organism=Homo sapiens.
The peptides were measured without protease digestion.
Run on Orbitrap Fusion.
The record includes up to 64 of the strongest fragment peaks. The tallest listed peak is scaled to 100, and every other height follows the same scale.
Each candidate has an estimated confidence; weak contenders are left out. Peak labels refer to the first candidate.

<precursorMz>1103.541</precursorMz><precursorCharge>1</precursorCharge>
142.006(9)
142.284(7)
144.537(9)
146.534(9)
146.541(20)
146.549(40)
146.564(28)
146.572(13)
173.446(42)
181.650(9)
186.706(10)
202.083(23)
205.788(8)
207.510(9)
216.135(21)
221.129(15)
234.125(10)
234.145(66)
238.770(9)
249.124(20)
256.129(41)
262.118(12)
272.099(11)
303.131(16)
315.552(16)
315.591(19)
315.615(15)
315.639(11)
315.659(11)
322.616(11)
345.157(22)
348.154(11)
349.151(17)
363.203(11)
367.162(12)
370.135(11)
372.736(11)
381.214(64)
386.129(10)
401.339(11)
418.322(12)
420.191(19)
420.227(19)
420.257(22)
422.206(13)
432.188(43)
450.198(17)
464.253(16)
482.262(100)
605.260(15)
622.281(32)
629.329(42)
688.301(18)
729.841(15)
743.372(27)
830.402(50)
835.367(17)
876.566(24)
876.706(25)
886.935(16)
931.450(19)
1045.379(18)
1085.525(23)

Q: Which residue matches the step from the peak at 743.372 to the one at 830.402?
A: The peaks are 87.030 apart, matching serine (S) with residue mass 87.032.

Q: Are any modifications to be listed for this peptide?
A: Nope.

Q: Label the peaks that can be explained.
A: y2 = 234.145, y3 = 381.214, y4 = 482.262, y5 = 629.329, y6 = 743.372, y7 = 830.402, y8 = 931.450, b6 = 622.281, y2-H2O = 216.135, y3-H2O = 363.203, y4-H2O = 464.253, b6-NH3 = 605.260, precursor-H2O = 1085.525, internal TSN = 303.131, internal SNF = 349.151, internal TSNF = 450.198

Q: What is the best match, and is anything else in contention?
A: ATTSNFTFSK - firm

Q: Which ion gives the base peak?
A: At m/z 482.262 the ion is y4, which denotes the last 4 residues (TFSK), charge 1+.

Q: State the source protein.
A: Germinal-center associated nuclear protein (MCM3AP, O60318), residues 202 to 211.